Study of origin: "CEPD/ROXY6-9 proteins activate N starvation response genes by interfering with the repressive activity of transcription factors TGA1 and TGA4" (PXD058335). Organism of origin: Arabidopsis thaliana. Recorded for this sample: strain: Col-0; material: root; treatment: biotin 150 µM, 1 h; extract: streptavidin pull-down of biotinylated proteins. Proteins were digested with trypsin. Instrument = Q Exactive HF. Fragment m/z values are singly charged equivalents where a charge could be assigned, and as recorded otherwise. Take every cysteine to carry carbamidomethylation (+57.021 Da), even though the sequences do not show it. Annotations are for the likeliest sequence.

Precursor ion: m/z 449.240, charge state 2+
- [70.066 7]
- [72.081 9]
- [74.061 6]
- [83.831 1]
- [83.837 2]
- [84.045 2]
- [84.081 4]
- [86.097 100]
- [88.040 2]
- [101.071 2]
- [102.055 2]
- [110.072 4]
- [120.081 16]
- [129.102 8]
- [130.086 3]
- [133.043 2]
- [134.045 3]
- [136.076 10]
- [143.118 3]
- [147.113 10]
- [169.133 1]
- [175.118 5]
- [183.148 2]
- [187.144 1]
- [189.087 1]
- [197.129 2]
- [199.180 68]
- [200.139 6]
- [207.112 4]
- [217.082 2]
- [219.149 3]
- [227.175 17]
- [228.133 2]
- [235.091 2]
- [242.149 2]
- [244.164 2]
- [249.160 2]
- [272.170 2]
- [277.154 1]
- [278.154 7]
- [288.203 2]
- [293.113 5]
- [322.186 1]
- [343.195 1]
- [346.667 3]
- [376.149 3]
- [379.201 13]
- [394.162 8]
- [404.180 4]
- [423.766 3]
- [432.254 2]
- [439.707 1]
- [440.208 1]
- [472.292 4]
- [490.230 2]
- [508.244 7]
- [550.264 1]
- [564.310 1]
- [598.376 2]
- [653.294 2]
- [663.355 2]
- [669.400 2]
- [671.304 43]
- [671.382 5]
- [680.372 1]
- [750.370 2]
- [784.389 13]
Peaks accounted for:
147.113	y1 +K
278.154	y2 +M
379.201	y3 +T
508.244	y4 +E
671.304	y5 +Y
784.389	y6 +L
227.175	b2 +LL
129.102	y1-18
130.086	y1-17
490.230	y4-18
653.294	y5-18
199.180	a2
249.160	internal LY-28
277.154	internal LY
293.113	internal YE
376.149	internal YET-18
394.162	internal YET
74.061	immonium T
84.045	immonium E-18
84.081	immonium K-17
86.097	immonium L/I
102.055	immonium E
136.076	immonium Y
Peptide candidates:
* LLYETMK [99%]
Mods: none; Molecular formula: C41H68N8O12S; Calculated monoisotopic mass: 896.4677 Da; Intensity explained: 72%; Bonds covered: 6 of 6